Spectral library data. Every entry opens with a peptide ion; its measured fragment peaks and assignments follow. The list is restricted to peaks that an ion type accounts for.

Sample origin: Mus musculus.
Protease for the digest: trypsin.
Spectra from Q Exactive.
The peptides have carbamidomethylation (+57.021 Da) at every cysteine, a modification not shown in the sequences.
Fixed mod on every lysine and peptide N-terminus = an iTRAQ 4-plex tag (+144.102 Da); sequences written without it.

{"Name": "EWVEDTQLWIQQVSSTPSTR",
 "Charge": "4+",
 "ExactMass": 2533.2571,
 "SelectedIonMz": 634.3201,
 "x": [1145.560, 1090.550, 1032.476, 1014.465, 962.488, 904.419, 886.407, 834.432, 803.370, 735.363, 717.359, 688.343, 648.331, 561.300, 559.300, 531.304, 460.256, 443.224, 300.170, 274.152, 272.176, 257.124, 246.157, 242.150, 230.629, 230.113, 175.119, 159.092, 145.109, 102.055, 101.071],
 "intensity": [0.21, 0.14, 0.28, 0.12, 0.17, 0.14, 0.18, 0.25, 0.56, 1.00, 0.09, 0.40, 0.39, 0.16, 0.54, 0.11, 0.57, 0.20, 0.22, 0.21, 0.29, 0.12, 0.10, 0.15, 0.12, 0.09, 0.30, 0.67, 0.13, 0.15, 0.19],
 "ann": ["b8", "y10", "b7", "b7-H2O", "y9", "b6", "b6-H2O", "y8", "b5", "y7", "y7-H2O", "b4", "y6", "y5", "b3", "a3", "y4", "y4-NH3", "internal LW", "b1", "internal LW-CO", "internal QQ", "a1", "internal QL", "y4++", "internal TQ", "y1", "immonium W", "cleaved tag", "immonium E", "immonium Q"]}
Conf.: very strong, 98%

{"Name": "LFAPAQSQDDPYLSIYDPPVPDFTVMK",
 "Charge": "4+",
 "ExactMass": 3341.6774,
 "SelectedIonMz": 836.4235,
 "x": [1274.693, 1217.593, 1200.570, 1177.641, 1102.559, 981.520, 884.466, 859.481, 772.451, 769.441, 644.389, 637.850, 627.273, 622.372, 560.271, 521.324, 506.260, 491.263, 476.299, 461.239, 461.202, 448.303, 446.151, 422.255, 405.261, 376.150, 374.207, 360.155, 310.139, 297.155, 294.181, 291.215, 261.123, 258.194, 233.128, 216.098, 213.087, 201.123, 197.128, 195.113, 185.092, 173.128, 169.133, 145.109, 136.076, 120.081, 101.071],
 "intensity": [0.16, 0.25, 0.05, 0.09, 0.05, 0.63, 0.10, 0.05, 0.22, 0.27, 0.30, 0.28, 0.06, 0.20, 0.06, 0.24, 0.07, 0.08, 1.00, 0.07, 0.10, 0.08, 0.07, 0.58, 0.16, 0.06, 0.07, 0.15, 0.08, 0.11, 0.29, 0.45, 0.20, 0.11, 0.31, 0.12, 0.33, 0.11, 0.07, 0.13, 0.16, 0.18, 0.14, 0.14, 0.32, 0.22, 0.07],
 "ann": ["y10", "b10", "b10-NH3", "y9", "b9", "y7", "y6", "b7", "b6", "y5", "b5", "y10++", "internal PAQSQD", "y4", "internal PDFTV", "y3", "internal PPVPD", "y7++", "b3", "internal PYLS", "internal PDFT", "a3", "internal SQDD", "y2", "b2", "internal DPY", "internal PYL", "internal PDF", "internal DPP", "internal PAQ", "internal PPV", "y1", "internal PY", "b1", "internal PY-CO", "internal QS", "internal DP", "internal LS", "internal PV", "internal PP", "internal DP-CO", "internal LS-CO", "internal PV-CO", "cleaved tag", "immonium Y", "immonium F", "immonium Q"]}
Conf.: very strong, 99%

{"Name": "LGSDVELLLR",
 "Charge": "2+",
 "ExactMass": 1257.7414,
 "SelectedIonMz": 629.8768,
 "x": [1001.563, 944.542, 858.467, 857.509, 745.385, 742.482, 616.342, 517.274, 514.371, 431.178, 402.247, 271.176, 258.193, 230.198, 175.119, 158.092, 145.108],
 "intensity": [1.00, 0.11, 0.28, 0.11, 0.47, 0.53, 0.17, 0.44, 0.26, 0.33, 0.11, 0.15, 0.32, 0.21, 0.70, 0.11, 0.71],
 "ann": ["y9", "y8", "b7", "y7", "b6", "y6", "b5", "b4", "y4", "internal SDVE", "b3", "y2-NH3", "b1", "a1", "y1", "y1-NH3", "cleaved tag"]}
Conf.: very strong, 99%